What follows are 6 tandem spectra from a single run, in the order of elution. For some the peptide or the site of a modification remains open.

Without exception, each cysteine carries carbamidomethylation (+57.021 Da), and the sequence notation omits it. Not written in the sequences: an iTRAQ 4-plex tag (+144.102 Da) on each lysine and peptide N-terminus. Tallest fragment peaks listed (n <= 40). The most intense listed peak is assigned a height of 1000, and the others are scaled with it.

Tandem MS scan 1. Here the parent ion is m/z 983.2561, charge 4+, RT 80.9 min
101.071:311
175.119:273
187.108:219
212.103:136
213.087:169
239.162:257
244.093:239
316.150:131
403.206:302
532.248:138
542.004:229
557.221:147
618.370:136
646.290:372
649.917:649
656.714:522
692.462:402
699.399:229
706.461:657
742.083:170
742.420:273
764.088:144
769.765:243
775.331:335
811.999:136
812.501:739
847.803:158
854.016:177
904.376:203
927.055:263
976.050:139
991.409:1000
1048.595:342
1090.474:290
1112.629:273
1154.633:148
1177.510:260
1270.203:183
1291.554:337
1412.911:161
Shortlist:
1. KRPKLENLPDTQDQQTVDVNSVSEENENNR with an M+1 precursor, probability 0.98
Monoisotopic mass: 3927.9888 Da
Bonds covered: 18 of 29
Taxon: Mus musculus
Identified fragments:
101.071:311 = Imm-Q
175.119:273 = y1
187.108:219 = int. SV
212.103:136 = unassigned
213.087:169 = int. PD
239.162:257 = unassigned
244.093:239 = int. EN
316.150:131 = int. TVD
403.206:302 = y3
532.248:138 = y4
542.004:229 = b10³⁺
557.221:147 = int. PDTQD
618.370:136 = b12³⁺
646.290:372 = y5
649.917:649 = b7²⁺
656.714:522 = b13³⁺
692.462:402 = unassigned
699.399:229 = b14³⁺
706.461:657 = b8²⁺
742.083:170 = b15³⁺
742.420:273 = b15³⁺ 13C
764.088:144 = unassigned
769.765:243 = unassigned
775.331:335 = y6
811.999:136 = unassigned
812.501:739 = b10²⁺
847.803:158 = unassigned
854.016:177 = b11-H2O²⁺
904.376:203 = y7
927.055:263 = b12²⁺
976.050:139 = b13-NH3²⁺
991.409:1000 = y8
1048.595:342 = b14²⁺
1090.474:290 = y9
1112.629:273 = b15²⁺
1154.633:148 = b16-NH3²⁺
1177.510:260 = y10
1270.203:183 = b18²⁺
1291.554:337 = y11
1412.911:161 = unassigned

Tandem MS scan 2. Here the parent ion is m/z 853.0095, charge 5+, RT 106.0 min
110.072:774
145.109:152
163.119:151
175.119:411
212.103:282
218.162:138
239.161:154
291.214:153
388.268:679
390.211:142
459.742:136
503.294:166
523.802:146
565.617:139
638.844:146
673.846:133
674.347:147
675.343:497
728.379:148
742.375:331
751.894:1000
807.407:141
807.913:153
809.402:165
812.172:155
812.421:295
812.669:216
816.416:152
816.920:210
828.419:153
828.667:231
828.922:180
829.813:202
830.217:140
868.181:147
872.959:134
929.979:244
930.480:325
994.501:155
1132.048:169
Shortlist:
1. TSGIGDSRPPSFHPNVS[Phospho]SSHENLEPETETESVVSLRR with an M+2 precursor, probability 0.30
2. TSGIGDSRPPSFHPNVSS[Phospho]SHENLEPETETESVVSLRR with an M+2 precursor, probability 0.30
3. TSGIGDSRPPSFHPNVSSS[Phospho]HENLEPETETESVVSLRR with an M+2 precursor, probability 0.25
The doubt is over which residue is modified.
Identified fragments (first sequence):
110.072:774 = Imm-H
145.109:152 = intact tag
163.119:151 = unassigned
175.119:411 = y1
212.103:282 = int. PN
218.162:138 = a1
239.161:154 = unassigned
291.214:153 = unassigned
388.268:679 = unassigned
390.211:142 = b3
459.742:136 = b8²⁺
503.294:166 = b4
523.802:146 = y9²⁺
565.617:139 = b15³⁺
638.844:146 = y11²⁺
673.846:133 = b12²⁺
674.347:147 = b12²⁺ 13C
675.343:497 = b6
728.379:148 = unassigned
742.375:331 = b13²⁺
751.894:1000 = y13²⁺
807.407:141 = y14-H2O²⁺
807.913:153 = y14-H2O²⁺ 13C
809.402:165 = unassigned
812.172:155 = unassigned
812.421:295 = unassigned
812.669:216 = unassigned
816.416:152 = y14²⁺
816.920:210 = y14²⁺ 13C
828.419:153 = unassigned
828.667:231 = unassigned
828.922:180 = unassigned
829.813:202 = unassigned
830.217:140 = unassigned
868.181:147 = unassigned
872.959:134 = y15²⁺
929.979:244 = y16²⁺
930.480:325 = y16²⁺ 13C
994.501:155 = y17²⁺
1132.048:169 = unassigned

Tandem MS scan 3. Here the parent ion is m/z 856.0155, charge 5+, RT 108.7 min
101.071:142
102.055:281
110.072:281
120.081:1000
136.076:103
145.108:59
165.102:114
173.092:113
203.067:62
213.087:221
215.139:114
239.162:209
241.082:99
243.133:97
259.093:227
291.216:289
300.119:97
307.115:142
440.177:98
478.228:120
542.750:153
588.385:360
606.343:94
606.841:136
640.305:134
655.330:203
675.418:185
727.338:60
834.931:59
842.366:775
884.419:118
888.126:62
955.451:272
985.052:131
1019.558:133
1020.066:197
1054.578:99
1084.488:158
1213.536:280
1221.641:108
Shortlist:
1. SASSYSDIEEIATPDSSAPSS[Phospho]PKLQHGSTETASPSIK with an M+1 precursor, probability 0.55
2. SASSYSDIEEIAT[Phospho]PDSSAPSSPKLQHGSTETASPSIK with an M+1 precursor, probability 0.15
3. SASSYSDIEEIATPDS[Phospho]SAPSSPKLQHGSTETASPSIK with an M+1 precursor, probability 0.05
4. SASSYSDIEEIATPDSS[Phospho]APSSPKLQHGSTETASPSIK with an M+1 precursor, probability 0.05
The doubt is over which residue is modified.
Taxon: Mus musculus
Identified fragments (first sequence):
101.071:142 = Imm-Q
102.055:281 = Imm-E
110.072:281 = Imm-H
120.081:1000 = unassigned
136.076:103 = Imm-Y
145.108:59 = intact tag
165.102:114 = unassigned
173.092:113 = int. AT
203.067:62 = int. SD
213.087:221 = int. PD
215.139:114 = int. IE-CO
239.162:209 = unassigned
241.082:99 = int. EE-H2O
243.133:97 = int. IE
259.093:227 = int. EE
291.216:289 = y1
300.119:97 = int. PDS
307.115:142 = unassigned
440.177:98 = unassigned
478.228:120 = unassigned
542.750:153 = unassigned
588.385:360 = y4
606.343:94 = unassigned
606.841:136 = unassigned
640.305:134 = b5
655.330:203 = unassigned
675.418:185 = y5
727.338:60 = b6
834.931:59 = unassigned
842.366:775 = b7
884.419:118 = unassigned
888.126:62 = unassigned
955.451:272 = b8
985.052:131 = y16²⁺
1019.558:133 = y17-H3PO4²⁺
1020.066:197 = y17-H3PO4²⁺ 13C
1054.578:99 = unassigned
1084.488:158 = b9
1213.536:280 = b10
1221.641:108 = y11

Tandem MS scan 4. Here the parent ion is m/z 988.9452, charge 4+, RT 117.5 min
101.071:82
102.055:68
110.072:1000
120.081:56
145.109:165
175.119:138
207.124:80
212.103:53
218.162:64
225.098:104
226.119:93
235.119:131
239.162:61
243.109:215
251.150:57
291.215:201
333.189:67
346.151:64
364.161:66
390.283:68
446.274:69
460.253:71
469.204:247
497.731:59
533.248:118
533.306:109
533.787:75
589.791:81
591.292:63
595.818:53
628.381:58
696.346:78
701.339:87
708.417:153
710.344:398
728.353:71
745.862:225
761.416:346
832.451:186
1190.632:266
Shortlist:
1. TSLSLDAPHPSS[Phospho]PNSDNVGQLHIMDYNETHPEHS with an M+2 precursor, probability 0.25
2. TSLSLDAPHPSSPNSDNVGQLHIMDY[Phospho]NETHPEHS with an M+2 precursor, probability 0.15
3. TSLSLDAPHPSSPNSDNVGQLHIMDYNET[Phospho]HPEHS with an M+2 precursor, probability 0.05
4. TSLSLDAPHPS[Phospho]SPNSDNVGQLHIMDYNETHPEHS with an M+2 precursor, probability 0.05
The doubt is over which residue is modified.
Identified fragments (first sequence):
101.071:82 = Imm-Q
102.055:68 = Imm-E
110.072:1000 = Imm-H
120.081:56 = unassigned
145.109:165 = intact tag
175.119:138 = unassigned
207.124:80 = int. PH-CO
212.103:53 = int. PN
218.162:64 = a1
225.098:104 = y2-H2O
226.119:93 = unassigned
235.119:131 = int. PH
239.162:61 = unassigned
243.109:215 = y2
251.150:57 = int. LH
291.215:201 = unassigned
333.189:67 = b2
346.151:64 = int. HPE-H2O
364.161:66 = int. HPE
390.283:68 = unassigned
446.274:69 = b3
460.253:71 = unassigned
469.204:247 = y4
497.731:59 = unassigned
533.248:118 = unassigned
533.306:109 = b4
533.787:75 = b9²⁺
589.791:81 = unassigned
591.292:63 = unassigned
595.818:53 = unassigned
628.381:58 = b5-H2O
696.346:78 = unassigned
701.339:87 = unassigned
708.417:153 = unassigned
710.344:398 = unassigned
728.353:71 = unassigned
745.862:225 = unassigned
761.416:346 = b6
832.451:186 = b7
1190.632:266 = unassigned

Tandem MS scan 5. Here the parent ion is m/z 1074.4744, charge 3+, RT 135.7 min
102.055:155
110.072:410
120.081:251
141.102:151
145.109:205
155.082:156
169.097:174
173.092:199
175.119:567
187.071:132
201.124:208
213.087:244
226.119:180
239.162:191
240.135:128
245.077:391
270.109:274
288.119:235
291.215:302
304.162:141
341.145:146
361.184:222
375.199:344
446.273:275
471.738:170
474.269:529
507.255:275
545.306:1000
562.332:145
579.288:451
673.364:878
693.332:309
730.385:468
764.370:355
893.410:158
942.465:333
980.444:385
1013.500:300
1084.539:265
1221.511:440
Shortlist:
1. ESLAQGPDAATADELSSLGS[Phospho]DSEANGFAER with an M+2 precursor, probability 0.90
Monoisotopic mass: 3218.4010 Da
Bonds covered: 16 of 29
Taxon: Mus musculus
Identified fragments:
102.055:155 = Imm-E
110.072:410 = unassigned
120.081:251 = Imm-F
141.102:151 = unassigned
145.109:205 = intact tag
155.082:156 = int. GP
169.097:174 = unassigned
173.092:199 = int. AT
175.119:567 = y1
187.071:132 = int. DA
201.124:208 = int. SL
213.087:244 = int. PD
226.119:180 = unassigned
239.162:191 = unassigned
240.135:128 = unassigned
245.077:391 = int. DE
270.109:274 = int. GPD
288.119:235 = int. TAD
291.215:302 = unassigned
304.162:141 = y2
341.145:146 = int. GPDA
361.184:222 = b2
375.199:344 = y3
446.273:275 = a3
471.738:170 = unassigned
474.269:529 = b3
507.255:275 = unassigned
545.306:1000 = b4
562.332:145 = unassigned
579.288:451 = y5
673.364:878 = b5
693.332:309 = y6
730.385:468 = b6
764.370:355 = y7
893.410:158 = y8
942.465:333 = b8
980.444:385 = y9
1013.500:300 = b9
1084.539:265 = b10
1221.511:440 = y12-H3PO4

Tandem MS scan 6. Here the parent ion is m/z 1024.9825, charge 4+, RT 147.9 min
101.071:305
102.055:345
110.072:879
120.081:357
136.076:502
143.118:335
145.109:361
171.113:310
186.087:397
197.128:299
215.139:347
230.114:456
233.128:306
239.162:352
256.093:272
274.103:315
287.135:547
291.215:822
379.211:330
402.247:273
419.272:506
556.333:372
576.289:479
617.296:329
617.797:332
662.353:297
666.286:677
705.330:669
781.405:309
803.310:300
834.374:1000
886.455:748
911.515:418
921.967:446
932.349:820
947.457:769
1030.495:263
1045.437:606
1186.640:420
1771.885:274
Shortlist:
1. AYS[Phospho]QEEITQGLEMGDTLYAPYSTHFQLQNHQK with an M+1 precursor, probability 0.90
Monoisotopic mass: 4094.8965 Da
Bonds covered: 12 of 31
Taxon: Mus musculus
Identified fragments:
101.071:305 = Imm-Q
102.055:345 = Imm-E
110.072:879 = Imm-H
120.081:357 = Imm-F
136.076:502 = Imm-Y
143.118:335 = int. GL-CO
145.109:361 = intact tag
171.113:310 = int. GL
186.087:397 = int. QG
197.128:299 = int. IT-H2O
215.139:347 = int. IT
230.114:456 = int. TQ
233.128:306 = unassigned
239.162:352 = unassigned
256.093:272 = int. GDT-H2O
274.103:315 = int. GDT
287.135:547 = int. TQG
291.215:822 = y1
379.211:330 = b2
402.247:273 = y2-NH3
419.272:506 = y2
556.333:372 = y3
576.289:479 = b4-H3PO4
617.296:329 = unassigned
617.797:332 = unassigned
662.353:297 = y9²⁺
666.286:677 = unassigned
705.330:669 = b5-H3PO4
781.405:309 = y5-NH3
803.310:300 = b5
834.374:1000 = b6-H3PO4
886.455:748 = y13²⁺
911.515:418 = y6
921.967:446 = y14²⁺
932.349:820 = b6
947.457:769 = b7-H3PO4
1030.495:263 = unassigned
1045.437:606 = b7
1186.640:420 = y8
1771.885:274 = y13

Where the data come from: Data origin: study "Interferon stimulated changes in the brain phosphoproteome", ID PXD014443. Derived from Mus musculus. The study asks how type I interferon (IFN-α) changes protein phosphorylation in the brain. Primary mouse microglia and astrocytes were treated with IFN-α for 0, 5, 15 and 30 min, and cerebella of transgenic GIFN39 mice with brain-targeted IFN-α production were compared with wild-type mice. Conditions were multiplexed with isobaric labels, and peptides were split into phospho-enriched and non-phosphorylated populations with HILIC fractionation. The sample: material: primary astrocytes; extract: singly phosphorylated peptides; fraction: 2. Protease: trypsin. Analysis was carried out on Q Exactive.